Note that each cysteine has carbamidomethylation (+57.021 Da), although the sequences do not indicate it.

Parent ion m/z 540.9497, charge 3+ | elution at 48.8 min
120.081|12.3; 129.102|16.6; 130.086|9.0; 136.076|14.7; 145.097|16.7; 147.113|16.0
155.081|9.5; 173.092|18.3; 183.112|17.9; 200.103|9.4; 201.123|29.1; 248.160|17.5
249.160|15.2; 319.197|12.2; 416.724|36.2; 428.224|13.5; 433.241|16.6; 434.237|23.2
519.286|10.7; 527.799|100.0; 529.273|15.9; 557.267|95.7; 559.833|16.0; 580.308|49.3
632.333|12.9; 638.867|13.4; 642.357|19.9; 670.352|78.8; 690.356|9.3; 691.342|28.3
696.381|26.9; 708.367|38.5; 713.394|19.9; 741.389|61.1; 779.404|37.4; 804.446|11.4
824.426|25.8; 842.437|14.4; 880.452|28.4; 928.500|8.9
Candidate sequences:
* ARAEELATAQFNATK: 99%
Mods: none | Bonds covered: 11 of 14 | From protein: Tight junction protein ZO-1-like isoform X1 (LOC113499368, A0A7E5W4N3) | Residues: 619-633 | Order not fixed by the main ion series: A1-E4
Interpreted peaks: 557.267 = b5, 670.352 = b6, 741.389 = b7, 580.308 = y5, 708.367 = y6, 779.404 = y7, 880.452 = y8, 691.342 = y6-NH3, 824.426 = b8-H2O, 642.357 = a6, 713.394 = a7, 173.092 = int. AT, 248.160 = y2, 145.097 = int. AT-CO, 129.102 = y1-H2O, 433.241 = y4, 147.113 = y1, 529.273 = a5, 842.437 = b8, 428.224 = b4, 120.081 = Imm-F, 319.197 = y3, 155.081 = int. AT-H2O, 200.103 = int. AQ, 690.356 = y6-H2O, 130.086 = y1-NH3

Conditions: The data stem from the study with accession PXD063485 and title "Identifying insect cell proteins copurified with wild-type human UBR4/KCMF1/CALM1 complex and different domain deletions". The biological material was derived from Trichoplusia ni. Human UBR4/KCMF1/CALM1 E4 ubiquitin ligase complexes (wild type and deletions of the KCMF1 ZZ-DZB domain, the UBR4 BS2 domain or the UBR4 UBL domain) were purified from insect cells. LC-MS identified insect proteins that copurify with the complexes, looking for proteins lost on domain deletion. Digests with three proteases were used to map the native N-termini of the copurified proteins. Each run is a combined search result covering several complex variants. The sample: strain: High Five cells; material: purified recombinant human UBR4/KCMF1/CALM1 complex with copurified insect proteins; extract: HisTrap affinity and size-exclusion purification. The digesting enzyme was trypsin. MS2 spectra: HCD, acquired on Orbitrap Exploris 480.